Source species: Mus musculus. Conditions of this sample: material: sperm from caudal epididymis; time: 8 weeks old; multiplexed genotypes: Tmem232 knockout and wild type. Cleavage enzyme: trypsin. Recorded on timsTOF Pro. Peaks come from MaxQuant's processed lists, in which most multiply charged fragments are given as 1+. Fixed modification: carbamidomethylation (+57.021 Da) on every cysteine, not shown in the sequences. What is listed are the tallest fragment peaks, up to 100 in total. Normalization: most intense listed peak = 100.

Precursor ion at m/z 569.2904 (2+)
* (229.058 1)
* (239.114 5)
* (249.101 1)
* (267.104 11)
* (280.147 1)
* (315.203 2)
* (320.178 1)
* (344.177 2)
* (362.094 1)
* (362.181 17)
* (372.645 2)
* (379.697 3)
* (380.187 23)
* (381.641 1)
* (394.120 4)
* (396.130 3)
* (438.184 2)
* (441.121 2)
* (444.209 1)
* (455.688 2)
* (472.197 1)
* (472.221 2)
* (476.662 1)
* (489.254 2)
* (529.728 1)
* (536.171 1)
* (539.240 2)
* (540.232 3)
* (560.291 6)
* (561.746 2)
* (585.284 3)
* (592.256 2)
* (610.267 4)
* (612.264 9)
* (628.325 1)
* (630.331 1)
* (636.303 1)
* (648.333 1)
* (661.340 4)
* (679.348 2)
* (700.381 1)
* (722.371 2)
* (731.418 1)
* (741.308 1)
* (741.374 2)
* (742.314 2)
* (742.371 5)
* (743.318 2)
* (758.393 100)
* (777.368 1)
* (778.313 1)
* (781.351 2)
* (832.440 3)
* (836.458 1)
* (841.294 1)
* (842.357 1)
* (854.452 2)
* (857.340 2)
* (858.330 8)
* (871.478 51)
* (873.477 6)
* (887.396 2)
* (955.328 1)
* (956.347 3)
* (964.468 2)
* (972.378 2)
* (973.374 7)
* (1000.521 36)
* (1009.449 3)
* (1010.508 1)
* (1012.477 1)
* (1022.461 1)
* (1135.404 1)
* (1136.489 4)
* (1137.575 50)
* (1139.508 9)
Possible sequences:
#1 HEIPTAQWR 99%
Elemental formula: C51H76N16O14
Theoretical neutral mass: 1136.5727 Da
Error: -5.7 ppm
Explained intensity: 69%
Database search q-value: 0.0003
Protein: Trifunctional purine biosynthetic protein adenosine-3 (Gart, Q64737)
Organism: Mus musculus
Precursor neutral mass: 1136.566 Da
Peak assignments:
| m/z | ion |
|---|---|
| 758.393 | y(6) |
| 871.478 | y(7) |
| 1137.575 | parent |
| 1000.521 | y(8) |
| 380.187 | b(3) |
| 362.181 | b(3)-18 |
| 267.104 | b(2) |
| 560.291 | y(4) |
| 239.114 | a(2) |
| 661.340 | y(5) |
| 379.697 | y(6)^2+ |
| 741.374 | y(6)-17 |
| 489.254 | y(3) |
| 472.221 | y(3)-17 |
| 344.177 | y(2)-17 |
| 854.452 | y(7)-17 |
| 249.101 | b(2)-18 |